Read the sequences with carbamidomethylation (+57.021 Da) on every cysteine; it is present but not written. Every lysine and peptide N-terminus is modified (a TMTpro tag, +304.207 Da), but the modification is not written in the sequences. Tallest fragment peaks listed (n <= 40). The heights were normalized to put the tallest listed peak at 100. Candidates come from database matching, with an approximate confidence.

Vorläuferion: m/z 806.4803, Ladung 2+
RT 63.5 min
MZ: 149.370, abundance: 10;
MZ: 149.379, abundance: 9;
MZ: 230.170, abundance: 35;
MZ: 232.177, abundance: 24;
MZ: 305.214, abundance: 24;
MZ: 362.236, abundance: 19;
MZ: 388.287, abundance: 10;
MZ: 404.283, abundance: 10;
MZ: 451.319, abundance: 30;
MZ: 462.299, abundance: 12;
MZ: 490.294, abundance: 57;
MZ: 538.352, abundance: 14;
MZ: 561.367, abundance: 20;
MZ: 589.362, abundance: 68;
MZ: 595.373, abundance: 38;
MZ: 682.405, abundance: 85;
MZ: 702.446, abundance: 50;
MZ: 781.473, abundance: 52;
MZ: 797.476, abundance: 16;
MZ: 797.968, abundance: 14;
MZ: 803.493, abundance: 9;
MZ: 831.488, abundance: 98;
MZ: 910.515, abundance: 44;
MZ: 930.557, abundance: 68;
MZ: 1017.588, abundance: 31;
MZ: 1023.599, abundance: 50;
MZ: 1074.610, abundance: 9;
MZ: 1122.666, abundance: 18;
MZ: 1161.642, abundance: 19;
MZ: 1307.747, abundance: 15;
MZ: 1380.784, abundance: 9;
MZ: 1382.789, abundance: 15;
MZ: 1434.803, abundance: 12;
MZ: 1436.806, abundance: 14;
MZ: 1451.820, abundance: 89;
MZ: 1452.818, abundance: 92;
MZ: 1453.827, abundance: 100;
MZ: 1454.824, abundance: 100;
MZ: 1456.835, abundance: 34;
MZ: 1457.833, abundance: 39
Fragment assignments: 451.32 y1 +K; 538.35 y2 +S; 595.37 y3 +G; 682.41 y4 +S; 781.47 y5 +V; 910.52 y6 +E; 1023.60 y7 +L; 1122.67 y8 +V; 362.24 b1 +G; 490.29 b2 +Q; 589.36 b3 +V; 702.45 b4 +L; 831.49 b5 +E; 930.56 b6 +V; 1017.59 b7 +S; 1074.61 b8 +G; 1161.64 b9 +S; 462.30 a2; 561.37 a3; 803.49 a5; 797.48 precursor-H2O++; 797.97 precursor-NH3++; 305.21 tag ion
Best hit: GQVLEVSGSK (secure, 99%)
Mods: only the fixed ones
Monoisotopic mass: 1610.9489 Da
Precursor error: -1.7 ppm
From protein: V-type proton ATPase subunit B, brain isoform (ATP6V1B2, P21281)
Residues: 84-93
Neutral mass: 1610.946 Da

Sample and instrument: The sample derives from Homo sapiens. Sample details: strain: GSC456; material: glioblastoma stem cells; health: glioblastoma; fraction: 04. enzyme=trypsin. Spectra were acquired by HCD fragmentation; the instrument was Orbitrap Fusion Lumos.